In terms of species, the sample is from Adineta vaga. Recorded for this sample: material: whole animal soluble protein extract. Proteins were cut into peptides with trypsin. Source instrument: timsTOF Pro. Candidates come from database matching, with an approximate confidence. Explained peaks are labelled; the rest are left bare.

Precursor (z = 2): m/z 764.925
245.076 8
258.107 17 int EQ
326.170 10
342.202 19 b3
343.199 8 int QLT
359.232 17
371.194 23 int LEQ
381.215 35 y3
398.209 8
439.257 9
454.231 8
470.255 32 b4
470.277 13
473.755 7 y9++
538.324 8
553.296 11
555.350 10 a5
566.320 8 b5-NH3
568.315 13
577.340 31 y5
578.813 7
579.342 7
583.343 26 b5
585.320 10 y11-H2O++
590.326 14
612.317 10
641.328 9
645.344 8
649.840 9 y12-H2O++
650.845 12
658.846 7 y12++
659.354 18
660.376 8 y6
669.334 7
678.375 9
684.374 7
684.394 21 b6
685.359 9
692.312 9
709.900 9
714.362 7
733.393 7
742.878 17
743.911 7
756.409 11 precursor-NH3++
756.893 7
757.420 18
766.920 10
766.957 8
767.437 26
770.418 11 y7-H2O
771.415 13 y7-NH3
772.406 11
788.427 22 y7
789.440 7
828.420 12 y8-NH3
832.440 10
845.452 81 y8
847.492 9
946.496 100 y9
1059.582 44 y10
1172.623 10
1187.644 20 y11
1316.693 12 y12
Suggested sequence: VLEQLTGQT(-18.01)PVFSK - high
Formula: C70H113N17O21; Matched intensity: 60%; Bonds covered: 9 of 13; Measured neutral mass: 1527.835 Da